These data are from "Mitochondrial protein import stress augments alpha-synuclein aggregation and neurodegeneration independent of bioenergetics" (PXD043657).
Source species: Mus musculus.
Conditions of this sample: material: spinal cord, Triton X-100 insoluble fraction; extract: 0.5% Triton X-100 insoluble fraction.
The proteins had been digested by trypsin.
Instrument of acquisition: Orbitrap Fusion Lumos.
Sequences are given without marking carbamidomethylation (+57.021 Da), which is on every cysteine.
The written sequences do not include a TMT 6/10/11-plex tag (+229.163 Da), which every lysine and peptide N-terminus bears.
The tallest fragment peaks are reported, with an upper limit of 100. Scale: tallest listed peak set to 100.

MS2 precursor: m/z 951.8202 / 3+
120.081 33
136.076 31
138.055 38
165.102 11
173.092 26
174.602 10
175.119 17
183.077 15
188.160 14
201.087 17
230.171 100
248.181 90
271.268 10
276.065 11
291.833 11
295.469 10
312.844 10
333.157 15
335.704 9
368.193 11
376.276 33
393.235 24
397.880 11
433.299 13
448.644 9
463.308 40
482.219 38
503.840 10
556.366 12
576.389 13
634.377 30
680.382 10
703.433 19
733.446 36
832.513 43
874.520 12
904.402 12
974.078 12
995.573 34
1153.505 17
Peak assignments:
175.119 → y1 +R
482.219 → y3 +FC
1153.505 → y10
393.235 → b1 +Y
634.377 → b3 +IQ
733.446 → b4 +V
832.513 → b5 +V
995.573 → b6 +Y
680.382 → b9 2+ +LHN
120.081 → imm. F
136.076 → imm. Y
230.171 → tag ion
Possible sequences:
1. YIQVVYLHNNNISAVGQNDFCR	90%
Share of listed intensity explained: 45%
Bonds covered: 9 of 21
Protein match: Decorin (Dcn, P28654)
Residues: 288-309
Precursor neutral mass: 2852.439 Da